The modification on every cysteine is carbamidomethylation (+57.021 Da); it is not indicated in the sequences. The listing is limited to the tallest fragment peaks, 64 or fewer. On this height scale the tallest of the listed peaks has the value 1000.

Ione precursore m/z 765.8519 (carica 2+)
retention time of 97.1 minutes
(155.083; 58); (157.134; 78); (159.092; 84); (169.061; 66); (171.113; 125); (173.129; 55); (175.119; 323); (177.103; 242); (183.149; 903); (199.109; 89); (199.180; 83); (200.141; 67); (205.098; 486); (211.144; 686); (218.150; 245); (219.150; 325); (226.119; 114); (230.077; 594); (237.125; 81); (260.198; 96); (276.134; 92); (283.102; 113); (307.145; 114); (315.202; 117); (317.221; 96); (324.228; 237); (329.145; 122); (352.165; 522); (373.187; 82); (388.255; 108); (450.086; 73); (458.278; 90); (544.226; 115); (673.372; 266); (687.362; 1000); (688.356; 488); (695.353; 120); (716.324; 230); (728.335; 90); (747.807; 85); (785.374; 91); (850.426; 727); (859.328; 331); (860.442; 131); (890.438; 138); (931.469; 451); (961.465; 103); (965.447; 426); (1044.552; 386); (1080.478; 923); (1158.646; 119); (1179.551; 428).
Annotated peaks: y1 +R 175.119; y5 687.362; y6 +Y 850.426; y7 +D 965.447; y8 +D 1080.478; y9 +V 1179.551; b2 +FG 205.098; b3 +F 352.165; a2 177.103; Imm-W 159.092
Matches:
- FGFVDDYPQTWR [very strong]
Modifications: none | Formula: C73H95N17O20 | Calculated mass: 1529.6939 Da | Precursor mass error: -3.1 ppm | Intensity explained: 39% | Protein: SET domain-containing protein (THAPSDRAFT_21203, B8BTW6) | Order taken from the database: F1-G2, P8-W11

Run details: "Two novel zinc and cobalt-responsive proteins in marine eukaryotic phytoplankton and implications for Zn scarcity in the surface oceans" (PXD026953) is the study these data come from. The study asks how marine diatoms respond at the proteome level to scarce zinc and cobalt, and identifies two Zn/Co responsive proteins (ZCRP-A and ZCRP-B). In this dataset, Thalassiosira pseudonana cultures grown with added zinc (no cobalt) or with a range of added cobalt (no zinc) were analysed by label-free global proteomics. Conditions of this sample: organism: Thalassiosira pseudonana; strain: CCMP1335; material: whole cells; treatment: cobalt added (no zinc); time: log phase; medium: EDTA-buffered trace metal seawater medium. Proteins were digested with trypsin. Instrument | Q Exactive.